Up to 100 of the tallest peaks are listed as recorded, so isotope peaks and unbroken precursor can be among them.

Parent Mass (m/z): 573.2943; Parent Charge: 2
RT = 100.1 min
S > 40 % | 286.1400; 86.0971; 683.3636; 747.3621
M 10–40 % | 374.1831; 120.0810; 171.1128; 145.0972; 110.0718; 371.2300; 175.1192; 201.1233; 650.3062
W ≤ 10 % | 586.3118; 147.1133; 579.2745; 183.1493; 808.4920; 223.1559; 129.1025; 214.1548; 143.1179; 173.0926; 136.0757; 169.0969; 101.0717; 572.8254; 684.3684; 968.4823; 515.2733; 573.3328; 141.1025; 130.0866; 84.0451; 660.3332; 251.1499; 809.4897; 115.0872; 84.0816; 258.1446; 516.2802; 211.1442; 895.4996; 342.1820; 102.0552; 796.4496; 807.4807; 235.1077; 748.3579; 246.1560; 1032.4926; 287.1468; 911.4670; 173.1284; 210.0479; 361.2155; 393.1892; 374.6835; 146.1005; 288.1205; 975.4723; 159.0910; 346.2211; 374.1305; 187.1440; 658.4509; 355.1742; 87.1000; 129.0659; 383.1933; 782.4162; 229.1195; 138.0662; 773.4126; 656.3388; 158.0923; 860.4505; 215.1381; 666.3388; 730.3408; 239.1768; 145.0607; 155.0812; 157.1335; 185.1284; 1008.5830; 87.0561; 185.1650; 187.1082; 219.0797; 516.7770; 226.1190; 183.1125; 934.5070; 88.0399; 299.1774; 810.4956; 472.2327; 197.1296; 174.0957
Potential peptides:
- LGDLPAWM[+15.9949]AR (prob. 99%)
Mods: oxidation on M8; Formula: C51H80N14O14S; Theoretical neutral mass: 1144.5699 Da; Precursor error: +3.6 ppm; Explained intensity: 63%; Cleavages seen: 9 of 9; Species: Caenorhabditis elegans; Residues the ladder does not order: none
Ions assigned: 86.10 -> imm L/I, 87.10 -> imm L/I 13C, 88.04 -> imm D, 141.10 -> internal PA-CO, 143.12 -> a2, 158.09 -> y1-NH3, 159.09 -> imm W, 169.10 -> internal PA, 171.11 -> b2, 175.12 -> y1, 183.15 -> internal LP-CO, 201.12 -> internal DL-CO, 211.14 -> internal LP, 219.08 -> internal M[+15.9949]A, 229.12 -> internal DL, 246.16 -> y2, 258.14 -> a3, 286.14 -> b3, 342.18 -> y6-CH4SO++, 355.17 -> internal PAW, 374.18 -> y6++, 374.68 -> y6++ 13C, 383.19 -> internal GDLP, 393.19 -> y3, 515.27 -> y4-CH4SO, 579.27 -> y4, 586.31 -> y5-CH4SO, 650.31 -> y5, 683.36 -> y6-CH4SO, 684.37 -> y6-CH4SO 13C, 730.34 -> y6-NH3, 747.36 -> y6, 796.45 -> y7-CH4SO, 860.45 -> y7, 975.47 -> y8, 1032.49 -> y9

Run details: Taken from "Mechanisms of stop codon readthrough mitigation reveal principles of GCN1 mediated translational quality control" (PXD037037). The study covers Caenorhabditis elegans and Homo sapiens. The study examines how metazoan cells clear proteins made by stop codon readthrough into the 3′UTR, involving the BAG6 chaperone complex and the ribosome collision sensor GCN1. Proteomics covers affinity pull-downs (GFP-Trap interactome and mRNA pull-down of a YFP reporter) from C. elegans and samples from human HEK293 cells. Digested with trypsin. Spectra were recorded on Q Exactive HF using HCD fragmentation.